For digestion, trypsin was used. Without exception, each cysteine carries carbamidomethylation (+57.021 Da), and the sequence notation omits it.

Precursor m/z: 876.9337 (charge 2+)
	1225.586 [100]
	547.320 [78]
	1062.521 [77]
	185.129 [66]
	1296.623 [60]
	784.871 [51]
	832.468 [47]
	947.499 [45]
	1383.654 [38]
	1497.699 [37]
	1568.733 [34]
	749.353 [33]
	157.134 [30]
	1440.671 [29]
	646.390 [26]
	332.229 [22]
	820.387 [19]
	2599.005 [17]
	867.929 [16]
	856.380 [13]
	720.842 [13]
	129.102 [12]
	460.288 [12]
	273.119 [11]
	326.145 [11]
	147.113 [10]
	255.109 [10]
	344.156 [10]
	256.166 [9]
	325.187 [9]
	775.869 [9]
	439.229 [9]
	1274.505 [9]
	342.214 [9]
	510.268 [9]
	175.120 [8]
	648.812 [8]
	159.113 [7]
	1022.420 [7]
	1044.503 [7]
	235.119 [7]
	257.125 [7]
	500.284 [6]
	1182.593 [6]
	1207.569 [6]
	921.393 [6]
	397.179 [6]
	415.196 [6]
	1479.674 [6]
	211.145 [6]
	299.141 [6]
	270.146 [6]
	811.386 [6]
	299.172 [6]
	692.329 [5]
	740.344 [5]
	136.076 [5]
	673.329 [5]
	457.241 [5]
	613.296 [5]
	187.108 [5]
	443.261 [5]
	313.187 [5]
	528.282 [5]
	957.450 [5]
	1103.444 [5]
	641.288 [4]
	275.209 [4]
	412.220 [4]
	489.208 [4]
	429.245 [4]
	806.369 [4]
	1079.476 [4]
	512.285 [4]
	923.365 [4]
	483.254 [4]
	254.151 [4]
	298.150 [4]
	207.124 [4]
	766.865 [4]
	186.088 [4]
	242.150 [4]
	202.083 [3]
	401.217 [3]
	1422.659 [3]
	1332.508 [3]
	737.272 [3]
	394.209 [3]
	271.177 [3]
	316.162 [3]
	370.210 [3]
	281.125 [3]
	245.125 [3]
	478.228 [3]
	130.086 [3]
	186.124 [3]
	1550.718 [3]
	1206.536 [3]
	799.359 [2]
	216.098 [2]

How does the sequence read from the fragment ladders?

The precursor at m/z 876.9337, charge 2+, has a neutral mass of 1751.853 Da.

y series from the C-terminal end, starting value H2O + H+ (19.018):
y1 147.113: +128.095 = K
y2 275.209: +128.096 = K
y3 332.229: +57.020 = G
y4 460.288: +128.059 = Q
y5 547.320: +87.032 = S
y6 646.390: +99.070 = V
y7 832.468: +186.078 = W
y8 947.499: +115.031 = D
y9 1062.521: +115.022 = D
y10 1225.586: +163.065 = Y
y11 1296.623: +71.037 = A
y12 1383.654: +87.031 = S
y13 1440.671: +57.017 = G
y14 1497.699: +57.028 = G
y15 1568.733: +71.034 = A
End of the y ladder to MH+: 184.13 = possibly A + L/I

Reading the b ions from the N-terminus, with a proton (1.007) as the start:
b2 185.129: +184.122 = possibly A + L/I
b3 256.166: +71.037 = A
b4 313.187: +57.021 = G
b5 370.210: +57.023 = G
b6 457.241: +87.031 = S
b7 528.282: +71.041 = A
b9 806.369: +278.087 = possibly D + Y, or M + M(+15.99)
b10 921.393: +115.024 = D
b12 1206.536: +285.143 = possibly E + R, or V + W

These singly charged ions give only part of the sequence: [gap 184.122]AGGSAYDDWVSQGKK.

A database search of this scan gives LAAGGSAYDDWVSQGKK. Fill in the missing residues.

184.122 Da is LA, whose residues add up to 184.121.
Total: 1751.848 Da calculated, 1751.853 Da from the precursor.

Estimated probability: 0.99
Ion assignments: {"1225.586": "y10", "547.320": "y5", "1062.521": "y9", "185.129": "b2", "1296.623": "y11", "784.871": "y15^2+", "832.468": "y7", "947.499": "y8", "1383.654": "y12", "1497.699": "y14", "1568.733": "y15", "749.353": "y14^2+", "157.134": "a2", "1440.671": "y13", "646.390": "y6", "332.229": "y3", "820.387": "y16^2+", "867.929": "parent-H2O^2+", "720.842": "y13^2+", "129.102": "y1-H2O", "460.288": "y4", "273.119": "internal SQG", "147.113": "y1", "255.109": "internal SQG-H2O", "256.166": "b3", "775.869": "y15-H2O^2+", "439.229": "b6-H2O", "342.214": "a5", "510.268": "b7-H2O", "648.812": "y11^2+", "159.113": "internal VS-CO", "1044.503": "y9-H2O", "257.125": "internal AAGG", "500.284": "a7", "1207.569": "y10-H2O", "921.393": "b10", "1479.674": "y14-H2O", "811.386": "y16-H2O^2+", "692.329": "y12^2+", "740.344": "y14-H2O^2+", "136.076": "imm. Y", "673.329": "b8-H2O", "457.241": "b6", "613.296": "y10^2+", "187.108": "internal VS", "443.261": "y4-NH3", "313.187": "b4", "528.282": "b7", "275.209": "y2", "429.245": "a6", "806.369": "b9", "186.088": "internal QG", "202.083": "internal GGS", "401.217": "internal SQGK", "1422.659": "y13-H2O", "370.210": "b5", "130.086": "y1-NH3", "186.124": "internal GK", "1550.718": "y15-H2O", "1206.536": "b12", "216.098": "internal SQ"}